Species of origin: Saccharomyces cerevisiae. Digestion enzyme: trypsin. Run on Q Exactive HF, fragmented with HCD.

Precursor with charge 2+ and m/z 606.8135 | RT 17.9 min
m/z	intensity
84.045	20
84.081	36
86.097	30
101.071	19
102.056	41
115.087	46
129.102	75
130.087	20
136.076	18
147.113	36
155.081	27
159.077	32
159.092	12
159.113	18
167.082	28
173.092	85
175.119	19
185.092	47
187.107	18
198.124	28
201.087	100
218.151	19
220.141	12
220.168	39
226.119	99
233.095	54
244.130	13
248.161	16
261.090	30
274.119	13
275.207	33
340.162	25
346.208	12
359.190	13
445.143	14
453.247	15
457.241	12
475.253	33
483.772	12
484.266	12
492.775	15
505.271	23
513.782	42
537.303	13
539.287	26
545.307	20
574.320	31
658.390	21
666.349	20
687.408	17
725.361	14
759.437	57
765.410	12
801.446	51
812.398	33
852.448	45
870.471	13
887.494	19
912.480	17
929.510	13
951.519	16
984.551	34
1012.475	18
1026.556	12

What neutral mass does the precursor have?
Applying (m/z − 1.00728) × 2 yields 1211.612 Da.

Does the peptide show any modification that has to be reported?
None to report.

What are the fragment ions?
mz,ion
147.113,y1 +K
218.151,y2 +A
346.208,y3 +Q
475.253,y4 +E
574.320,y5 +V
687.408,y6 +L
801.446,y7 +N
929.510,y8 +Q
1026.556,y9 +P
513.782,y9^2
129.102,y1-H2O
130.087,y1-NH3
457.241,y4-H2O
912.480,y8-NH3
505.271,y9-NH3^2
159.077,a2
340.162,internal PQN
453.247,internal PQNL
84.045,E-H2O immonium
84.081,K-NH3 immonium
86.097,L/I immonium
101.071,Q immonium
102.056,E immonium

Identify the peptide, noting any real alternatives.
#1 DAPQNLVEQAK: confident

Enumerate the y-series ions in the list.
y1, y2, y3, y4, y5, y6, y7, y8 and y9.

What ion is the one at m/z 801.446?
m/z 801.446 is identified as y7, representing the last 7 residues (NLVEQAK), charge 1+.

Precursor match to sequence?
Expected m/z 606.8146; deviation -1.8 ppm.